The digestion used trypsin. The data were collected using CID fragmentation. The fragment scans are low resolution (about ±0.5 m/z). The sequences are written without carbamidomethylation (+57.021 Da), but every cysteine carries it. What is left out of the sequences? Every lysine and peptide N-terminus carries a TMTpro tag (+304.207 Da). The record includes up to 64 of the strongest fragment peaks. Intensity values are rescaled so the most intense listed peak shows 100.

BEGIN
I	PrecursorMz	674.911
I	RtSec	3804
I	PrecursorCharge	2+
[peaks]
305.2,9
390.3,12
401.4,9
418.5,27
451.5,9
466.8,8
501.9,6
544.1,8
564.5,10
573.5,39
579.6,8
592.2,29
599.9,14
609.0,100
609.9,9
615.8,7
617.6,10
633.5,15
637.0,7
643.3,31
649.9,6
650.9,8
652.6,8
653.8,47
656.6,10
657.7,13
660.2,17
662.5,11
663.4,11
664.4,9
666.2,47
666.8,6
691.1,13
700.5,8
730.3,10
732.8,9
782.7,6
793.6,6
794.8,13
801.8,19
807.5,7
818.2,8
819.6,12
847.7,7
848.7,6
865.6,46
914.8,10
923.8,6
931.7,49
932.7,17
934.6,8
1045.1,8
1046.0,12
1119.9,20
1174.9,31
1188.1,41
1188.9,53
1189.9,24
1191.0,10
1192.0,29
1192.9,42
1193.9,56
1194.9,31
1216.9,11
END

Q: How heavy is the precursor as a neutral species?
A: Take the m/z, subtract 1.00728, multiply what remains by 2, and you get 1347.807 Da.

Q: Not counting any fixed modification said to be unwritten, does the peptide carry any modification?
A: No, nothing to report.

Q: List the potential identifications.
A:
* LSQVSLLER | high

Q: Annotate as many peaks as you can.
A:
- y5, 617.6
- y8, 931.7
- b1, 418.5
- b3, 633.5
- b5, 819.6
- b6, 932.7
- b8, 1174.9
- b6-H2O, 914.8
- a1, 390.3
- prec-H2O++, 666.2

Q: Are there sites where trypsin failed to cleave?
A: There are none.

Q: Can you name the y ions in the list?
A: y5 and y8.